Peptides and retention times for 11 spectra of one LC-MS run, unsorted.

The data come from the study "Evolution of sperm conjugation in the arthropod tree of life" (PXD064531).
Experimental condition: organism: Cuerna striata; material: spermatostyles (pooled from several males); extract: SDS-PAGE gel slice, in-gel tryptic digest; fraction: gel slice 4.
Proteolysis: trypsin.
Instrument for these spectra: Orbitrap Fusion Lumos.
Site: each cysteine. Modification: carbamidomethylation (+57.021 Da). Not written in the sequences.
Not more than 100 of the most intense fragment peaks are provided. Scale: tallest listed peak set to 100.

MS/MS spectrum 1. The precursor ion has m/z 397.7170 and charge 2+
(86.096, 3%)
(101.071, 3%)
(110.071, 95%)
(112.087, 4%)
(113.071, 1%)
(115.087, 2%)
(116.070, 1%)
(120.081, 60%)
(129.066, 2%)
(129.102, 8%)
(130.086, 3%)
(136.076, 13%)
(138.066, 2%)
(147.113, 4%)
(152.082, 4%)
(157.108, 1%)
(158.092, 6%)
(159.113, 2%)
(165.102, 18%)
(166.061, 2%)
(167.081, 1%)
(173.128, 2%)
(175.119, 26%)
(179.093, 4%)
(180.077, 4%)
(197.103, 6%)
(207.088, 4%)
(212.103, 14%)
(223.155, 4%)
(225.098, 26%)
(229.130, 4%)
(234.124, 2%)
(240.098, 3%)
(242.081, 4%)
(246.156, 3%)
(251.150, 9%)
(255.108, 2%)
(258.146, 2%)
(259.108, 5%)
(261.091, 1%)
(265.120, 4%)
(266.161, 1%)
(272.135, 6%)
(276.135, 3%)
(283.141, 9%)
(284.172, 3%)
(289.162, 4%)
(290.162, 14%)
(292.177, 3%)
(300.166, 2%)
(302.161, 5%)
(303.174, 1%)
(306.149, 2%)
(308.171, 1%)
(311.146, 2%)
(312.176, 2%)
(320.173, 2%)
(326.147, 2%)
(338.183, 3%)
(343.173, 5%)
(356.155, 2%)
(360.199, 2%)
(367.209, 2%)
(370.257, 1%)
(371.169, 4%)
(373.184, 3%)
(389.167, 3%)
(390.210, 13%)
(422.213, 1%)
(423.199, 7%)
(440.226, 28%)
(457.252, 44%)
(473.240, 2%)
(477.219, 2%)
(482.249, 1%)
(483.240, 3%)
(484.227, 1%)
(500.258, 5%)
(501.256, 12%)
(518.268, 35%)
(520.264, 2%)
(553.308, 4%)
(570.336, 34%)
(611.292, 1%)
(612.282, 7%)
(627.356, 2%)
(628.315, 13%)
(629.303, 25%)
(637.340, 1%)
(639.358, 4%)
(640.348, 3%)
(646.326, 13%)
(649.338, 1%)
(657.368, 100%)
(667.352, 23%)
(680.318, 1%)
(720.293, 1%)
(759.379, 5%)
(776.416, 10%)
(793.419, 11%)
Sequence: HSLPNAR, probability 99%
Peak assignments: 657.37 = y6; 110.07 = immonium H; 457.25 = y4; 570.34 = y5; 440.23 = y4-17; 175.12 = y1; 225.10 = b2; 212.10 = int(PN); 283.14 = int(PNA); 197.10 = a2; 158.09 = y1-17; 343.17 = y3-17; 112.09 = immonium R-17; 639.36 = y6-18; 229.13 = y4(2+); 207.09 = b2-18; 553.31 = y5-17; 338.18 = b3; 86.10 = immonium L/I; 246.16 = y2; 640.35 = y6-17; 320.17 = b3-18; 360.20 = y3; 157.11 = y1-18
RT: 22.5 min

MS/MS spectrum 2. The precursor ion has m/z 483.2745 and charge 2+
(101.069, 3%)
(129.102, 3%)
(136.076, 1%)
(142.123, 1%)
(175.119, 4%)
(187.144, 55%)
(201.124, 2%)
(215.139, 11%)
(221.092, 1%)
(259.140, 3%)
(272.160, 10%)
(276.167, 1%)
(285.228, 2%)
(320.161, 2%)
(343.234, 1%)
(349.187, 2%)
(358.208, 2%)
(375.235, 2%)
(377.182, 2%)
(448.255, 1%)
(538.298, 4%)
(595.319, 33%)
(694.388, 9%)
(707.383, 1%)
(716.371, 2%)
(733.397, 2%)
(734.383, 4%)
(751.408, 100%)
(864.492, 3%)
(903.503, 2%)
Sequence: TLGVGYVTR, probability 99%
Peak assignments: 751.41 = y7; 187.14 = a2; 595.32 = y5; 215.14 = b2; 272.16 = b3; 694.39 = y6; 175.12 = y1; 734.38 = y7-17; 538.30 = y4; 864.49 = y8; 259.14 = y2-17; 377.18 = int(GVGY); 375.24 = y3; 358.21 = y3-17; 733.40 = y7-18; 320.16 = int(VGY); 201.12 = int(VT); 276.17 = y2; 136.08 = immonium Y; 221.09 = int(GY)
RT: 56.1 min

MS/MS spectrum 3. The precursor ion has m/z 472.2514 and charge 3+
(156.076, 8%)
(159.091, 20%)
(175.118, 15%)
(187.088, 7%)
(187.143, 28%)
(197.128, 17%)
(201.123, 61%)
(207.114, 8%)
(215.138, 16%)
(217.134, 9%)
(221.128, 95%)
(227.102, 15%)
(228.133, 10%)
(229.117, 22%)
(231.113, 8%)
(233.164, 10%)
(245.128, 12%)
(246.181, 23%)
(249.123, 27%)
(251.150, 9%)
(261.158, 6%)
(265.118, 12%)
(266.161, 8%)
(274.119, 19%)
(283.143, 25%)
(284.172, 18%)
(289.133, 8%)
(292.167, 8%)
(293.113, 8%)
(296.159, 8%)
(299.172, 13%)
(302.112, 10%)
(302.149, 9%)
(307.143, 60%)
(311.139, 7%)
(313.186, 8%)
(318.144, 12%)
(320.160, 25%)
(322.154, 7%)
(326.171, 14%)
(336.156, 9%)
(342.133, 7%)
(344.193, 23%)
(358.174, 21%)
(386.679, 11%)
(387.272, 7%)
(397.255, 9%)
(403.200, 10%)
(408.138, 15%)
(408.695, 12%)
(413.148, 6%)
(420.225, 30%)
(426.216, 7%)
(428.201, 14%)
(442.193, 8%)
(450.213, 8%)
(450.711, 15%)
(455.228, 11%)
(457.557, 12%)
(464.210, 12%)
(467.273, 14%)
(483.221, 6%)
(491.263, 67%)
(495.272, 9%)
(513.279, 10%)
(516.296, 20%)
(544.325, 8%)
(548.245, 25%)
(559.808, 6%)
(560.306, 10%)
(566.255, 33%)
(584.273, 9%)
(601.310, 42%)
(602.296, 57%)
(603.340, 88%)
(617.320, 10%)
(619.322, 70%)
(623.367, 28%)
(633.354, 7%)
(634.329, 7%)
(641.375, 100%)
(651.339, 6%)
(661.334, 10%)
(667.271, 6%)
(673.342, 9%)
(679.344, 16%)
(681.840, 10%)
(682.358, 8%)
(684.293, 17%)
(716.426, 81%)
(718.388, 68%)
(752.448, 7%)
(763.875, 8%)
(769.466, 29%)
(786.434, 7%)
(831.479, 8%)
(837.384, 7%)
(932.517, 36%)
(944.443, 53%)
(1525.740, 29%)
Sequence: TFAYTIVQALCK, probability 99%
Peak assignments: 221.13 = a2; 619.32 = y5; 718.39 = y6; 491.26 = y4; 307.14 = y2; 602.30 = y5-17; 932.52 = y8; 566.26 = b5-18; 420.23 = y3; 249.12 = b2; 320.16 = b3; 679.34 = b6-18; 299.17 = int(VQA); 318.14 = int(AYT-18); 455.23 = a4; 403.20 = y3-17; 302.15 = b3-18; 336.16 = int(AYT); 584.27 = b5; 313.19 = int(QAL); 831.48 = y7; 289.13 = y2-18; 292.17 = a3; 231.11 = b2-18; 483.22 = b4
Probably co-isolated: ITFYEDWYKPFLHK, charge 4, m/z 472.49; its peaks: 215.14 = b2; 284.17 = y2; 397.26 = y3; 544.33 = y4; 641.38 = y5; 769.47 = y6; 1525.74 = y11
RT: 93.5 min

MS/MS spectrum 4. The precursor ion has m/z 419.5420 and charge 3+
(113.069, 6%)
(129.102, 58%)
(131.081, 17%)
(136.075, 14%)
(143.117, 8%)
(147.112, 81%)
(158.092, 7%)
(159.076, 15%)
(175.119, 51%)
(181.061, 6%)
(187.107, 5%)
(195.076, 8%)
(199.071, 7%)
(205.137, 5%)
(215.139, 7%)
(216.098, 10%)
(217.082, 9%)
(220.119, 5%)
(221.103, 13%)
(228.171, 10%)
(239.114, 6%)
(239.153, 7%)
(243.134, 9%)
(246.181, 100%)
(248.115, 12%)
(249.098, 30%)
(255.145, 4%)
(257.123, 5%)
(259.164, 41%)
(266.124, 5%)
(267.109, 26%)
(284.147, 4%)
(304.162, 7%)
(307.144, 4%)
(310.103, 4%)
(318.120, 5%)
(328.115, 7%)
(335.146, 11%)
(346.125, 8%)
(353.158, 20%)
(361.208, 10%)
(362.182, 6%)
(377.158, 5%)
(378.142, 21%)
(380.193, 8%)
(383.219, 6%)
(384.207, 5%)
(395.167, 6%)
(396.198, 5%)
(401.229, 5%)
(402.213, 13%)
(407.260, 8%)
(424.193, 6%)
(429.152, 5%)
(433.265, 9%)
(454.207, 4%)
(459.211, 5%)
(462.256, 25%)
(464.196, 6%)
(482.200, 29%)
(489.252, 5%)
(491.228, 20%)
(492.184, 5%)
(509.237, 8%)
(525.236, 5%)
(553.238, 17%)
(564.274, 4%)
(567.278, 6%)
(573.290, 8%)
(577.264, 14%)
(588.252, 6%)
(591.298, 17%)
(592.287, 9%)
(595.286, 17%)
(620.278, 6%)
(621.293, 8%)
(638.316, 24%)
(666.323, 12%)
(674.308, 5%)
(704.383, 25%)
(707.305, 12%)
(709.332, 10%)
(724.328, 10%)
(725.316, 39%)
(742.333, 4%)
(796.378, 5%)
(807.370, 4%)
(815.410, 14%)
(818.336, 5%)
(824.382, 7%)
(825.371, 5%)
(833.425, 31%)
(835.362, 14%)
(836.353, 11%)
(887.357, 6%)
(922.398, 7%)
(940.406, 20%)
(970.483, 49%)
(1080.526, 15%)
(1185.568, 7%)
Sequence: ASQHELETDVK, probability 99%
Peak assignments: 246.18 = y2; 147.11 = y1; 129.10 = y1-18; 970.48 = y8; 833.43 = y7; 482.20 = int(SQHE); 704.38 = y6; 462.26 = y4; 353.16 = int(SQH); 553.24 = b5; 591.30 = y5; 131.08 = a2; 1080.53 = y9-18; 159.08 = b2; 815.41 = y7-18; 666.32 = b6; 335.15 = int(SQH-18); 228.17 = y2-18; 361.21 = y3; 509.24 = int(HELE); 573.29 = y5-18; 346.13 = int(ETD); 380.19 = int(HEL); 1185.57 = y10; 328.12 = int(ETD-18); 362.18 = int(HEL-18); 395.17 = int(QHE); 424.19 = b4; 396.20 = a4; 459.21 = int(LETD); 377.16 = int(QHE-18)
RT: 31.0 min

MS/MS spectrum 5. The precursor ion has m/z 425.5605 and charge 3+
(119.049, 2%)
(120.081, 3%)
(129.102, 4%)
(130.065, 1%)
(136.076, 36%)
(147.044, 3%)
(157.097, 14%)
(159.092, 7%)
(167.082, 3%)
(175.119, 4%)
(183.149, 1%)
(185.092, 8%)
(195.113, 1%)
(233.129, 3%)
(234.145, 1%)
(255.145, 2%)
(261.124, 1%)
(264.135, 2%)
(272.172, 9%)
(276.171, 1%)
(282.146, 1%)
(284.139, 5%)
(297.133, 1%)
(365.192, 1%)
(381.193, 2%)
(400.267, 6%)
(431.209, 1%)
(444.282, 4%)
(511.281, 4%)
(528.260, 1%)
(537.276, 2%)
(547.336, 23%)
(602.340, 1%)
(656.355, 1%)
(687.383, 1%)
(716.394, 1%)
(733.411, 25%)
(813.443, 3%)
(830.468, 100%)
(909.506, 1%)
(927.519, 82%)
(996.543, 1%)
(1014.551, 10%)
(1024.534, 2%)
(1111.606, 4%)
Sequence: YPSPPWFKPR, probability 99%
Peak assignments: 830.47 = y6; 927.52 = y7; 136.08 = immonium Y; 733.41 = y5; 547.34 = y4; 157.10 = int(PS-28); 1014.55 = y8; 272.17 = y2; 185.09 = int(PS); 159.09 = immonium W; 400.27 = y3; 284.14 = int(PW); 1111.61 = y9; 175.12 = y1; 167.08 = int(PS-18); 120.08 = immonium F; 813.44 = y6-17; 233.13 = a2; 264.14 = int(PSP-18); 255.15 = y2-17; 381.19 = int(PPW); 716.39 = y5-17; 261.12 = b2; 195.11 = int(PP); 431.21 = int(PWF); 656.36 = int(PPWFK); 282.15 = int(PSP); 528.26 = int(PPWF); 996.54 = y8-18; 276.17 = int(FK)
RT: 70.9 min

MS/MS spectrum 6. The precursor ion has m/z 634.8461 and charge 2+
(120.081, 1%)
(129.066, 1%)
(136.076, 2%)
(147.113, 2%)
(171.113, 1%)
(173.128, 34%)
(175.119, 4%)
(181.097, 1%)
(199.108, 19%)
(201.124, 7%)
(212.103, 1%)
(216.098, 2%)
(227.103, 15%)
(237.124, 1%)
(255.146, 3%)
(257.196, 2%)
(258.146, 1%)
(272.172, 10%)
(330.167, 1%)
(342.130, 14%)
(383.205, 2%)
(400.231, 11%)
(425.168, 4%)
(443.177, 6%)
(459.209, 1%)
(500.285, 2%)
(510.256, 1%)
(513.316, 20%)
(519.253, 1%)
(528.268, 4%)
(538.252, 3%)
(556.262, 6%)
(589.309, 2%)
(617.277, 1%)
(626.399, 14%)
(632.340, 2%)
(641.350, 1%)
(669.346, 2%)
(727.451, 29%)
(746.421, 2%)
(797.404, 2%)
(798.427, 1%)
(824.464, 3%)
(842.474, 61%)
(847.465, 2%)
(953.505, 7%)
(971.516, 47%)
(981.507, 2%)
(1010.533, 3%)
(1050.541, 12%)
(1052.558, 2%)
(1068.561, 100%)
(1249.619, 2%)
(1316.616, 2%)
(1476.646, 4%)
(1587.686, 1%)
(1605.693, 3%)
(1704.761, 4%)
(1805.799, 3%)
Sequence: TVPEDTLIQPR, probability 99%
Peak assignments: 1068.56 = y9; 842.47 = y7; 971.52 = y8; 173.13 = a2; 727.45 = y6; 513.32 = y4; 199.11 = int(PE-28); 227.10 = int(PE); 626.40 = y5; 342.13 = int(PED); 400.23 = y3; 272.17 = y2; 953.51 = y8-18; 201.12 = b2; 556.26 = int(PEDTL); 443.18 = int(PEDT); 175.12 = y1; 255.15 = y2-17; 824.46 = y7-18; 669.35 = int(PEDTLI); 383.21 = y3-17; 459.21 = int(EDTL); 330.17 = int(DTL)
RT: 61.2 min

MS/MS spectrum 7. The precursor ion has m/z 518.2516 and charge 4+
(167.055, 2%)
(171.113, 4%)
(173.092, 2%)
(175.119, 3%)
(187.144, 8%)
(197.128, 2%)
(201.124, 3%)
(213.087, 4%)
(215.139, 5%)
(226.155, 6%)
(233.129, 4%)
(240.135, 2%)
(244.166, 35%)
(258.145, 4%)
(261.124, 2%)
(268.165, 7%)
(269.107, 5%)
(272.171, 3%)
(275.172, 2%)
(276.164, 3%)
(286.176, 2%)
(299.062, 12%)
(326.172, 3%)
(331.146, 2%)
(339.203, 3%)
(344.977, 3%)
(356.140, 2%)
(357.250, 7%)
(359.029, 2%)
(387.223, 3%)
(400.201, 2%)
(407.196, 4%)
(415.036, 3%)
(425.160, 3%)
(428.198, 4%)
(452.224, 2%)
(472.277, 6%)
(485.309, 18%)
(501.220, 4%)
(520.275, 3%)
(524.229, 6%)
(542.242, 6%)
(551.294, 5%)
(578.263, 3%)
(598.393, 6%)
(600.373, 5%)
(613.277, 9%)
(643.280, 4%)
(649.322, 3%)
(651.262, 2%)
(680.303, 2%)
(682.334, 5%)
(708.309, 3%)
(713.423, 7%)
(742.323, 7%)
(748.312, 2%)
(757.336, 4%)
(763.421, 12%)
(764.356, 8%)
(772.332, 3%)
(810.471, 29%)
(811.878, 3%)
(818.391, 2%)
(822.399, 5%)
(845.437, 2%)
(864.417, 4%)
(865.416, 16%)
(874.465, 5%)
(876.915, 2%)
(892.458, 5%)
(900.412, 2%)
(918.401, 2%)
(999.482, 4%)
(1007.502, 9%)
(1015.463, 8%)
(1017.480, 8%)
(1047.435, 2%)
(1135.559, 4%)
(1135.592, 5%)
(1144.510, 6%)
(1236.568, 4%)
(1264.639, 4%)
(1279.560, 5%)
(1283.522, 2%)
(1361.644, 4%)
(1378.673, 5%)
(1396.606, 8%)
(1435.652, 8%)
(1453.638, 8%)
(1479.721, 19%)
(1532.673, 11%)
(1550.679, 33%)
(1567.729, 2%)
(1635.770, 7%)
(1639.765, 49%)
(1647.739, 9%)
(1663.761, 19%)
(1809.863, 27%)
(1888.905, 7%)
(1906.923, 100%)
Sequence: YPGLCTNEKDEYKDIPK, probability 99%
Peak assignments: 1906.92 = y16; 1639.77 = y13; 244.17 = y2; 1809.86 = y15; 1479.72 = y12; 763.42 = y6; 1007.50 = y8; 1888.91 = y16-18; 357.25 = y3; 268.17 = int(PGL); 226.16 = y2-18; 472.28 = y4; 600.37 = y5; 1378.67 = y11; 1135.59 = y9; 874.47 = y7-18; 1361.64 = y11-17; 428.20 = int(PGLC); 1264.64 = y10; 233.13 = a2; 258.15 = int(EK); 811.88 = y13-17(2+); 326.17 = int(DIP); 261.12 = b2; 331.15 = int(GLC); 240.14 = int(EK-18); 876.92 = y14(2+)
Probably co-isolated: GITNELMEK, charge 2, m/z 517.76; its peaks: 171.11 = b2; 407.20 = y3; 520.28 = y4; 649.32 = y5; 864.42 = y7
RT: 57.1 min

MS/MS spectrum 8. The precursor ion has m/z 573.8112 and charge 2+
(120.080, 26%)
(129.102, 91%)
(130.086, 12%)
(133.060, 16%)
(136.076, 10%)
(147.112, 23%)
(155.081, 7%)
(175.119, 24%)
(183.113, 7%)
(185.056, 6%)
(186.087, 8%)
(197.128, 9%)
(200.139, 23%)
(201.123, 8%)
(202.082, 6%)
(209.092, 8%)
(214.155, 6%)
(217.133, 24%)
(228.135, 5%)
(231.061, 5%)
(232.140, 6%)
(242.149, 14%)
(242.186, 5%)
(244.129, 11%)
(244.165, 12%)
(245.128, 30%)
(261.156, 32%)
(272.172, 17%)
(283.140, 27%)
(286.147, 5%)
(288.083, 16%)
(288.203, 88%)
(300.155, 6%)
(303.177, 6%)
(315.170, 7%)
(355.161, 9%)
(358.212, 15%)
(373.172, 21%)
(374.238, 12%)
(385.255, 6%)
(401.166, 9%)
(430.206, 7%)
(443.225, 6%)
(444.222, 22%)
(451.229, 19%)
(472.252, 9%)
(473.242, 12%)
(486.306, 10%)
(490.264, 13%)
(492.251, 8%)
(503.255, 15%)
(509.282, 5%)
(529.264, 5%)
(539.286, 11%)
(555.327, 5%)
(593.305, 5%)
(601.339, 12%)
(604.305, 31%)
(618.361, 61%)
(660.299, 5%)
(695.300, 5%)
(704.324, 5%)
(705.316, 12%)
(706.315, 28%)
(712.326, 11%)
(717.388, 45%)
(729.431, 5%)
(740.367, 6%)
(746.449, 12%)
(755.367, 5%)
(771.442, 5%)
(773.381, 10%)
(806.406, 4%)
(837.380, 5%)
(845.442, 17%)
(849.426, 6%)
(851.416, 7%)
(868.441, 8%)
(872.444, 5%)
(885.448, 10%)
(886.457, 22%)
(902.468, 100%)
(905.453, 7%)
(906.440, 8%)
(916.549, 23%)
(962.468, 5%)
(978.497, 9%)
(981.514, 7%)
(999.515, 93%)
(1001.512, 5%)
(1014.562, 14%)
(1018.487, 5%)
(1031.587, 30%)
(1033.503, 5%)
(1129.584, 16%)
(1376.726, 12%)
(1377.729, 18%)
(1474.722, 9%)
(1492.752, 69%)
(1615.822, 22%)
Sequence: DDGLKPFLNK, probability 99%
Peak assignments: 129.10 = y1-18; 618.36 = y5; 261.16 = y2; 1031.59 = y9; 120.08 = immonium F; 147.11 = y1; 373.17 = a4; 288.08 = b3; 358.21 = int(PFL); 1014.56 = y9-17; 374.24 = y3; 130.09 = y1-17; 601.34 = y5-17; 746.45 = y6; 244.13 = y2-17; 773.38 = b7; 486.31 = int(LKPF); 472.25 = int(PFLN); 401.17 = b4; 729.43 = y6-17; 755.37 = b7-18; 529.26 = b5; 231.06 = b2
RT: 64.1 min

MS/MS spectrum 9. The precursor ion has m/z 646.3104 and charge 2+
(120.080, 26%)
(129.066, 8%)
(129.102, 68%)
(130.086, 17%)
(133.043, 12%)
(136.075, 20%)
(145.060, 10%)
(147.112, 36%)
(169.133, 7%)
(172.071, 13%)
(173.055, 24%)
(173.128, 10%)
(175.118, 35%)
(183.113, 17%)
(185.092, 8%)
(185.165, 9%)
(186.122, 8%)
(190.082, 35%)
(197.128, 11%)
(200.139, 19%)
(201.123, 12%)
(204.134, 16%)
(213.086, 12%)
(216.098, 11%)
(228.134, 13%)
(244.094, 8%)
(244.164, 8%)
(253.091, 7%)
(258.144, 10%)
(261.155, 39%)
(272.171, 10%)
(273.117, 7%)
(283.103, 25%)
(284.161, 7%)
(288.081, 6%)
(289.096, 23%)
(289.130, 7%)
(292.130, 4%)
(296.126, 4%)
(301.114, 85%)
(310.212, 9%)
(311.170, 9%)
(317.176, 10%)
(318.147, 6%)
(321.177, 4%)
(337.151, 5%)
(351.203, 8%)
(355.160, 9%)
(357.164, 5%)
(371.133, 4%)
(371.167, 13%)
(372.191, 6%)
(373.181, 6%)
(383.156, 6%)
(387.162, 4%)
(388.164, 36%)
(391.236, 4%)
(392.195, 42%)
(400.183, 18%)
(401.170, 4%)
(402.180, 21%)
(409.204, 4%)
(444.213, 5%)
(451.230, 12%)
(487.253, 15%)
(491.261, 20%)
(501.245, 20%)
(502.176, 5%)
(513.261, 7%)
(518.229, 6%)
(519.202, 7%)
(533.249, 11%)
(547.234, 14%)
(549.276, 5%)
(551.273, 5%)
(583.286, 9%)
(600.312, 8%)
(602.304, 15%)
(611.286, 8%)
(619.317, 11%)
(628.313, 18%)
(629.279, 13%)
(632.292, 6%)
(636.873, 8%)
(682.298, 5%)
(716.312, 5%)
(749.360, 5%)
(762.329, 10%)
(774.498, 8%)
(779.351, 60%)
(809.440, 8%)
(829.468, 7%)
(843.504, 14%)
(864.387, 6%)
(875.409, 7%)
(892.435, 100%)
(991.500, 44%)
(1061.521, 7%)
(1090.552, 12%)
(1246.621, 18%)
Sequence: DGQVLCQVMNK, probability 99%
Peak assignments: 892.44 = y7; 301.11 = b3; 129.10 = y1-18; 779.35 = y6; 991.50 = y8; 392.20 = y3; 261.16 = y2; 388.16 = int(CQV); 147.11 = y1; 283.10 = b3-18; 173.06 = b2; 402.18 = int(LCQ); 491.26 = y4; 501.25 = int(QVLC); 400.18 = b4; 130.09 = y1-17; 133.04 = immonium C(cam); 619.32 = y5; 145.06 = a2; 762.33 = y6-17; 273.12 = a3; 519.20 = int(CQVM); 875.41 = y7-17; 513.26 = b5; 383.16 = b4-17
RT: 62.4 min

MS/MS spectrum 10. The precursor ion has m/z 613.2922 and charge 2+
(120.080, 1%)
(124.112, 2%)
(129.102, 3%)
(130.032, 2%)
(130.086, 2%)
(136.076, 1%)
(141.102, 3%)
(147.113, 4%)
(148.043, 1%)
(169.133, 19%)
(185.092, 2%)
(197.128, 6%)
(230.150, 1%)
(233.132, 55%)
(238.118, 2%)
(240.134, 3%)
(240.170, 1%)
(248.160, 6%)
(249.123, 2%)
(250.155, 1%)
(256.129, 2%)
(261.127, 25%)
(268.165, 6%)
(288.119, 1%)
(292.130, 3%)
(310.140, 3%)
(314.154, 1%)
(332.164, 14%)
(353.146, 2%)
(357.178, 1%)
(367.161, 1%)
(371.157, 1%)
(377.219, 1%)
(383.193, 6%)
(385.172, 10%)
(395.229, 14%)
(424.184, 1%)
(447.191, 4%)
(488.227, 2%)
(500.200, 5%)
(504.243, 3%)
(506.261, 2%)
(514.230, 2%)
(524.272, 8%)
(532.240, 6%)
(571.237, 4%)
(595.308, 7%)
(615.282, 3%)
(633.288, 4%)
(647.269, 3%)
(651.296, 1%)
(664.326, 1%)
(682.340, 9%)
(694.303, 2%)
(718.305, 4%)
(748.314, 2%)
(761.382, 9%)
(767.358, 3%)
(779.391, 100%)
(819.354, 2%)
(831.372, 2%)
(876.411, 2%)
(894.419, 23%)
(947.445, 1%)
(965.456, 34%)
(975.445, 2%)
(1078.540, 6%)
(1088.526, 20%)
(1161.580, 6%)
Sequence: M[+15.9949]LADPSAEFTK, probability 99%
Peak assignments: 779.39 = y7; 233.13 = a2; 965.46 = y9; 261.13 = b2; 894.42 = y8; 395.23 = y3; 332.16 = b3; 385.17 = int(PSAE); 682.34 = y6; 761.38 = y7-18; 524.27 = y4; 595.31 = y5; 268.17 = b3-64; 383.19 = b4-64; 1078.54 = y10; 532.24 = int(PSAEF); 197.13 = b2-64; 248.16 = y2; 447.19 = b4; 633.29 = int(PSAEFT); 147.11 = y1; 767.36 = b8-64; 129.10 = y1-18; 506.26 = y4-18; 256.13 = int(PSA); 238.12 = int(PSA-18); 876.41 = y8-18; 185.09 = int(PS); 249.12 = int(FT); 130.09 = y1-17; 947.45 = y9-18; 664.33 = y6-18; 371.16 = int(ADPS); 120.08 = immonium F; 377.22 = y3-18; 314.15 = b3-18; 288.12 = int(SAE); 230.15 = y2-18
RT: 58.4 min

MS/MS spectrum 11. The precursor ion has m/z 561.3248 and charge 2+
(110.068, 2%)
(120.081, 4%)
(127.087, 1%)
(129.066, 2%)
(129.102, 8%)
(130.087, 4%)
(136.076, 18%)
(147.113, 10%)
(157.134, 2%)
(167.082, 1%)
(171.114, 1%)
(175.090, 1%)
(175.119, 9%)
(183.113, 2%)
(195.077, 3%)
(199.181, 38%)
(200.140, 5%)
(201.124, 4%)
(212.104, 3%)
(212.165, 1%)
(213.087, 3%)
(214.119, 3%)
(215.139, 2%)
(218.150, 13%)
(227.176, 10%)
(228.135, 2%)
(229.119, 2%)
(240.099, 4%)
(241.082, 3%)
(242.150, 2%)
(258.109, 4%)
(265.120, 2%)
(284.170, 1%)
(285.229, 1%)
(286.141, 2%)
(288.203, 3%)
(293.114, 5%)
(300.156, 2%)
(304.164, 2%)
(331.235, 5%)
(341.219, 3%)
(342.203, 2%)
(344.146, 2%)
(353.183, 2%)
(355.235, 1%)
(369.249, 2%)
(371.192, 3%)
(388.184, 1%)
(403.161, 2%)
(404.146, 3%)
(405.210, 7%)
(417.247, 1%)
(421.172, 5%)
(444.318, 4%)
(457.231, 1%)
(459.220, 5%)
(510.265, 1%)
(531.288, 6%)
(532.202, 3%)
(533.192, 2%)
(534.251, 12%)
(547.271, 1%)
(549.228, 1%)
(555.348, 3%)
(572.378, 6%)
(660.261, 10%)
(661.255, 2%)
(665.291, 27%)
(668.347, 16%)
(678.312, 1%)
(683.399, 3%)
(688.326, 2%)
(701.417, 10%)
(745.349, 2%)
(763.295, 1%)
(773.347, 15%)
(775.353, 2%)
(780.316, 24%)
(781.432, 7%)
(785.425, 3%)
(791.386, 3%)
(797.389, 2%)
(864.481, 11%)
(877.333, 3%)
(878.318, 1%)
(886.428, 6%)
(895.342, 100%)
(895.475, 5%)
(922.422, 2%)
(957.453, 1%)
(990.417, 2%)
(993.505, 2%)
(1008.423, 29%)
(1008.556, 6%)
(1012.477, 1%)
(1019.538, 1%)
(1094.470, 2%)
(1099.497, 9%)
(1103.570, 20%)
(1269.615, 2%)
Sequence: ILNLHNELR, probability 99%
Peak assignments: 199.18 = a2; 668.35 = y5; 227.18 = b2; 175.12 = y1; 781.43 = y6; 531.29 = y4; 1008.56 = y8; 895.48 = y7; 341.22 = b3; 288.20 = y2; 417.25 = y3
Probably co-isolated: QEYEQLIAK, charge 2, m/z 561.30; its peaks: 147.11 = y1; 218.15 = y2; 258.11 = b2; 331.24 = y3; 421.17 = b3; 444.32 = y4; 572.38 = y5; 701.42 = y6; 864.48 = y7
RT: 55.3 min